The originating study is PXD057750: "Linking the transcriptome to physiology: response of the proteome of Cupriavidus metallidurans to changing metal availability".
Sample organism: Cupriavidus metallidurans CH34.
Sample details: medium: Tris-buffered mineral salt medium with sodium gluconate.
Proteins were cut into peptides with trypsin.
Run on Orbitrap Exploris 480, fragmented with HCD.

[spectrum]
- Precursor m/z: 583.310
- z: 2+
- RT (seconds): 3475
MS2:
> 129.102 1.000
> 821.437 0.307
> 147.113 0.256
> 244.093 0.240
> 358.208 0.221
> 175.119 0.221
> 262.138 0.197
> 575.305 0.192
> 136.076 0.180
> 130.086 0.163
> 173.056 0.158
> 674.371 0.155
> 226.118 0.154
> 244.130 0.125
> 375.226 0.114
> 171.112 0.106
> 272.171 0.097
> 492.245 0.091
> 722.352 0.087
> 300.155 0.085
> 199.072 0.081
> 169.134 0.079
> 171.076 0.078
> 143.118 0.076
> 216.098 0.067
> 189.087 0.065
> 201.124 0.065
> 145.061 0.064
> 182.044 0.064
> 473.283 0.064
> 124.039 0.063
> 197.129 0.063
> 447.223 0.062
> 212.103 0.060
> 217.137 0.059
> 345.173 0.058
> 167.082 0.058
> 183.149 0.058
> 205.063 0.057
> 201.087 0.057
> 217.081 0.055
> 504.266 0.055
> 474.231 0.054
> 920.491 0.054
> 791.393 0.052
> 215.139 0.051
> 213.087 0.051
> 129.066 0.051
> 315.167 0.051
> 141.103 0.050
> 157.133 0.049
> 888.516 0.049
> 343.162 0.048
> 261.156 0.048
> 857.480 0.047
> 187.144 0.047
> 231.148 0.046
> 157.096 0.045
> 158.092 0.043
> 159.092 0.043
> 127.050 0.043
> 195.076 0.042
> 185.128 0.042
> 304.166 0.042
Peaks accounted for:
mz,ion
147.113,y1 +K
262.138,y2 +D
375.226,y3 +I
504.266,y4 +E
575.305,y5 +A
674.371,y6 +V
821.437,y7 +F
217.081,b2 +TD
345.173,b3 +K
492.245,b4 +F
791.393,b7 +VAE
129.102,y1-H2O
130.086,y1-NH3
244.130,y2-H2O
199.072,b2-H2O
474.231,b4-H2O
189.087,a2
300.155,VAE internal
447.223,FVAE internal
First choice: TDKFVAEIDK
Confidence in the match: confident
Runners-up: none
Formula: C52H84N12O18 | Calculated mass: 1164.6027 Da | Share of listed intensity explained: 48% | Cleavages seen: 8 of 9 | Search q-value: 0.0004 | Termini: one end was not made by the enzyme | Order not fixed by the main ion series: T1-D2